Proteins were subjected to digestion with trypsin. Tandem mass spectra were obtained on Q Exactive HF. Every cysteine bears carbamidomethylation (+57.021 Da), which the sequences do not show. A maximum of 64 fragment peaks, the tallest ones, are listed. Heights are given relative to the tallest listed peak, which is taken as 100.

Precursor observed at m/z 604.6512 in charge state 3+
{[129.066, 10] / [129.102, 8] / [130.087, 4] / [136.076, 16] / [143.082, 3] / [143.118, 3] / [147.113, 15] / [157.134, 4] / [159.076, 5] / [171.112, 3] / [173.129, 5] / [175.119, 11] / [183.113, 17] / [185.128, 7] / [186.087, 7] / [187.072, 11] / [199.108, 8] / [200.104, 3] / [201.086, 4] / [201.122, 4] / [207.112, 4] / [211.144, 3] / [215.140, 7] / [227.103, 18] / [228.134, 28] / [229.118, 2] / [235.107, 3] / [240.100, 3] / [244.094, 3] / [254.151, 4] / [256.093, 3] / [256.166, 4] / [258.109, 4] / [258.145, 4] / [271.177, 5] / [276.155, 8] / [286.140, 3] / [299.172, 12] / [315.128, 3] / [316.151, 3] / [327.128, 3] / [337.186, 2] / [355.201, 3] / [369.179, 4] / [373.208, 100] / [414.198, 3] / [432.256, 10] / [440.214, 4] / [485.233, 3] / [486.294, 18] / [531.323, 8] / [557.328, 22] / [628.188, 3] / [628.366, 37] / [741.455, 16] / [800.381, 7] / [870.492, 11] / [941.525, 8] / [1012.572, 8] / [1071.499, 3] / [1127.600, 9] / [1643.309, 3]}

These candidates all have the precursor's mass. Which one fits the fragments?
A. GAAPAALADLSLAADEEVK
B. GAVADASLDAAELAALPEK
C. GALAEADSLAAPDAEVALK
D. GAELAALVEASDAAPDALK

GAVADASLDAAELAALPEK, choice B. Looking at matched b and y ions, we get 3 for A, 18 for B, 3 for C and 3 for D.

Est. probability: 99%
Labelled peaks: 129.066 b2; 129.102 y1-H2O; 130.087 y1-NH3; 143.082 AA internal; 143.118 AV-CO internal; 147.113 y1; 157.134 LA-CO internal; 159.076 AS internal; 171.112 AV internal; 173.129 SL-CO internal; 183.113 SL-H2O internal; 185.128 LA internal; 187.072 AD internal; 199.108 PE-CO internal; 201.086 AE internal; 201.122 SL internal; 211.144 LP internal; 227.103 PE internal; 228.134 b3; 229.118 LD internal; 256.166 LAA internal; 258.109 ADA internal; 258.145 y2-H2O; 271.177 a4; 276.155 y2; 286.140 VAD internal; 299.172 b4; 316.151 SLD internal; 355.201 y3-H2O; 373.208 y3; 414.198 b5; 485.233 b6; 486.294 y4; 557.328 y5; 628.366 y6; 741.455 y7; 800.381 b9; 870.492 y8; 941.525 y9; 1012.572 y10; 1071.499 b12; 1127.600 y11